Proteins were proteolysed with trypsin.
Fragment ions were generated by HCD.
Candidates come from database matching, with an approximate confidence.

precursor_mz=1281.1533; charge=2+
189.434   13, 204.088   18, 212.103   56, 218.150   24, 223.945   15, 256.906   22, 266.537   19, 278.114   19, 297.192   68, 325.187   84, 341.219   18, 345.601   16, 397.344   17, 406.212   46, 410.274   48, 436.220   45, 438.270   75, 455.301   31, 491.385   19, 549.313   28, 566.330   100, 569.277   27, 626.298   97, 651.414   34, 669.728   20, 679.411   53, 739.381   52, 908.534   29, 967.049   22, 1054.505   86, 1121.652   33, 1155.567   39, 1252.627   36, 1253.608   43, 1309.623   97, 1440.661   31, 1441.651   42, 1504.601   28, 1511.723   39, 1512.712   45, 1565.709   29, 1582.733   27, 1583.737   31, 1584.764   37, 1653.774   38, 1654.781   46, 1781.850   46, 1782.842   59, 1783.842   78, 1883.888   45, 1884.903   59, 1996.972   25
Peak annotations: 218.150 is y2, 406.212 is y4, 569.277 is y5, 626.298 is y6, 739.381 is y7, 1054.505 is y10, 1155.567 is y11, 1252.627 is y12, 1309.623 is y13, 1440.661 is y14, 1511.723 is y15, 1582.733 is y16, 1653.774 is y17, 1781.850 is y19, 212.103 is b3, 325.187 is b4, 438.270 is b5, 566.330 is b6, 679.411 is b7, 908.534 is b10, 1121.652 is b13, 1565.709 is y16-NH3, 549.313 is b6-NH3, 297.192 is a4, 410.274 is a5, 278.114 is int GYG, 341.219 is int GGLL, 1583.737 is y16 M+1, 1654.781 is y17 M+1, 1782.842 is y19 M+1, 1783.842 is y19 M+2
Candidate: PGGLLQLTGAAAAMGPTPSMIGYGMAK, probability 98%
PTMs: none; Intensity explained: 72%; Backbone bonds with an ion: 19 of 26; Residues whose order the peaks leave open: P1-G3, G9-A10, P18-M20, G24-M25, A26-K27